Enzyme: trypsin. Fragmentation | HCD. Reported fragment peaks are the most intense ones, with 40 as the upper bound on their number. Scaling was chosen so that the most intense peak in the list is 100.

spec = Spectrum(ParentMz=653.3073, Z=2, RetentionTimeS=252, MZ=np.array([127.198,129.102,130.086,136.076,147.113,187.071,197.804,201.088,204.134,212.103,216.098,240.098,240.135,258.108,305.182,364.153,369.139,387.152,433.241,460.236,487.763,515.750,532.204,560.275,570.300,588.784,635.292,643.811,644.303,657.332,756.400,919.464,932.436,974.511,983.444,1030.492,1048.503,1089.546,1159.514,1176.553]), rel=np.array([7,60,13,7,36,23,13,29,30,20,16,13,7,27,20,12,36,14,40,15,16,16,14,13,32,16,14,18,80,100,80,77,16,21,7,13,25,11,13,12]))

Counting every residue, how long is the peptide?
The peptide is 13 residues long.

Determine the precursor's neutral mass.
1304.600 Da, calculated as (m/z − 1.00728) × 2.

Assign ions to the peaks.
* 147.113 = y1
* 204.134 = y2
* 305.182 = y3
* 433.241 = y5
* 570.300 = y6
* 657.332 = y7
* 756.400 = y8
* 919.464 = y9
* 460.236 = y9++
* 1048.503 = y10
* 560.275 = y11++
* 588.784 = y12++
* 187.071 = b2
* 258.108 = b3
* 387.152 = b4
* 129.102 = y1-H2O
* 130.086 = y1-NH3
* 1030.492 = y10-H2O
* 515.750 = y10-H2O++
* 240.098 = b3-H2O
* 369.139 = b4-H2O
* 532.204 = b5-H2O
* 644.303 = parent-H2O++
* 201.088 = internal AE
* 364.153 = internal AEY
* 136.076 = Y immonium

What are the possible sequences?
#1 EGAEYVSHGATGK (prob. 99%)

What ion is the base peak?
m/z 657.332: y7, the last 7 residues (SHGATGK), charge 1+.